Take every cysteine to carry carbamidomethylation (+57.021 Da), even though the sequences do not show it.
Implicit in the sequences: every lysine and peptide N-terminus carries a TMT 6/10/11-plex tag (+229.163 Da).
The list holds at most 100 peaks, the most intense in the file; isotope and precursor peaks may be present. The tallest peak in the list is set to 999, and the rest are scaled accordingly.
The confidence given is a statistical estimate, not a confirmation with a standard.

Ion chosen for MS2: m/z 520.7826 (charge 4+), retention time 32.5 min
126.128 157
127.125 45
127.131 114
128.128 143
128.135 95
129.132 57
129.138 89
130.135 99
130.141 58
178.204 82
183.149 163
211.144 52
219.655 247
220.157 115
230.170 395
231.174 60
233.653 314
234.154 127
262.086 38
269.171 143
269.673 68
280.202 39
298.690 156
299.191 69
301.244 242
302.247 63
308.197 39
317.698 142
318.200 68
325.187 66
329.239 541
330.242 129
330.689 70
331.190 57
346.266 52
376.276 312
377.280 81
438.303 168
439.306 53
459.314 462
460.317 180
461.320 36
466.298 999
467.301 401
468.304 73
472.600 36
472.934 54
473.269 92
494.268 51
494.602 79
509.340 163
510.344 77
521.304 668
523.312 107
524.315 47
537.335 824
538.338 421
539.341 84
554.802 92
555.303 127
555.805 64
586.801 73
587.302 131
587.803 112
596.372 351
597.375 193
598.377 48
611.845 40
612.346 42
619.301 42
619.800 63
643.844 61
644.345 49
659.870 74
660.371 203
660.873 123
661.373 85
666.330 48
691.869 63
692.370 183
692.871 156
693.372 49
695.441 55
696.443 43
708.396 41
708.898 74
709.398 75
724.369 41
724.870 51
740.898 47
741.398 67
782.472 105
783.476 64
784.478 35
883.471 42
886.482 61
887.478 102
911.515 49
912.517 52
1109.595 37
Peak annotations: reporter ion = 126.13, reporter ion = 127.13, reporter ion = 127.13, reporter ion = 128.13, reporter ion = 128.14, reporter ion = 129.13, reporter ion = 129.14, reporter ion = 130.14, reporter ion = 130.14, internal PI-CO = 183.15, internal PI = 211.14, tag ion = 230.17, tag ion iso1 = 231.17, b2++ = 233.65, b2++ iso1 = 234.15, internal NM(+15.99) = 262.09, b3++ = 269.17, b3++ iso1 = 269.67, y3-CH4SO++ = 298.69, y3-CH4SO++ iso1 = 299.19, a1 = 301.24, a1 iso1 = 302.25, internal PPI = 308.20, b4++ = 317.70, b4++ iso1 = 318.20, internal PIN = 325.19, b1 = 329.24, b1 iso1 = 330.24, y3++ = 330.69, y3++ iso1 = 331.19, y1 = 376.28, y1 iso1 = 377.28, a2 = 438.30, a2 iso1 = 439.31, y2-CH4SO = 459.31, y2-CH4SO iso1 = 460.32, y2-CH4SO iso2 = 461.32, b2 = 466.30, b2 iso1 = 467.30, b2 iso2 = 468.30, a3 = 509.34, a3 iso1 = 510.34, y2 = 523.31, y2 iso1 = 524.32, b3 = 537.34, b3 iso1 = 538.34, b3 iso2 = 539.34, y3-CH4SO = 596.37, y3-CH4SO iso1 = 597.38, y3-CH4SO iso2 = 598.38, y3 = 660.37, y3 iso1 = 661.37, y9-H2O++ = 666.33, y4-CH4SO = 695.44, y4-CH4SO iso1 = 696.44, y5-CH4SO = 782.47, y5-CH4SO iso1 = 783.48, y5-CH4SO iso2 = 784.48, y6-CH4SO = 911.52, y6-CH4SO iso1 = 912.52
Best hit: VHAPPINM(+15.99)ESVHM(+15.99)K
Chance of being right: 99%
Alternative assignments: nothing close
Mass error: +0.1 ppm | Explained intensity: 72% | Bonds covered: 7 of 13 | Protein's organism: Mus musculus

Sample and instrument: The sample material stems from Mus musculus. Experimental condition: run type: fraction series; material: liver; genotype: Hlcs floxed; time: 24 h fasted; tmt mix: eGFP-injected control and iCre-injected Hlcs liver knockout; fraction: 3. The proteins had been digested by trypsin. These are HCD spectra acquired on Orbitrap Fusion Lumos.